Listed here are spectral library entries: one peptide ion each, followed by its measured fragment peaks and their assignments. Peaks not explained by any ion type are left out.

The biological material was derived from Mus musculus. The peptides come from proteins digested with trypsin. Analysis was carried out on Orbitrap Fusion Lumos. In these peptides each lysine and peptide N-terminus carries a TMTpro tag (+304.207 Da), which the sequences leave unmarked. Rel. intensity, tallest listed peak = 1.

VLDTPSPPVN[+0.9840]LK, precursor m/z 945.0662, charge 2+
305.214 <0.44> (intact tag)
376.288 <0.25> (a1)
404.283 <0.54> (b1)
409.207 <0.21> (internal PPVN[+0.9840])
451.319 <0.60> (y1)
517.369 <0.14> (b2)
564.404 <0.50> (y2)
632.393 <1.00> (b3)
679.431 <0.23> (y3)
715.428 <0.14> (b4-H2O)
733.441 <0.35> (b4)
875.551 <0.12> (y5)
917.526 <0.44> (b6)
972.603 <0.87> (y6)
1059.634 <0.13> (y7)
1156.686 <0.36> (y8)
1257.730 <0.17> (y9)
Assignment confidence: very strong

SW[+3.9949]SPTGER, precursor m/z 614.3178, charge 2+
112.087 <0.08> (imm R-NH3)
158.092 <0.23> (y1-NH3)
171.113 <0.05> (internal PT-CO)
175.119 <1.00> (y1)
187.071 <0.08> (internal GE)
199.107 <0.08> (internal PT)
256.129 <0.04> (internal PTG)
287.135 <0.07> (y2-NH3)
304.161 <0.05> (y2)
305.214 <0.15> (intact tag)
344.156 <0.22> (y3-NH3)
361.183 <0.14> (y3)
364.251 <0.06> (a1)
385.171 <0.17> (internal PTGE)
392.246 <0.21> (b1)
445.204 <0.08> (y4-NH3)
542.256 <0.54> (y5-NH3)
559.283 <0.40> (y5)
629.288 <0.12> (y6-NH3)
641.357 <0.15> (a3)
646.314 <0.25> (y6)
651.342 <0.14> (b3-H2O)
669.351 <0.67> (b3)
819.361 <0.57> (y7-NH3)
836.386 <0.17> (y7)
867.451 <0.12> (b5)
906.464 <0.05> (b6-H2O)
924.470 <0.06> (b6)
Assignment confidence: strong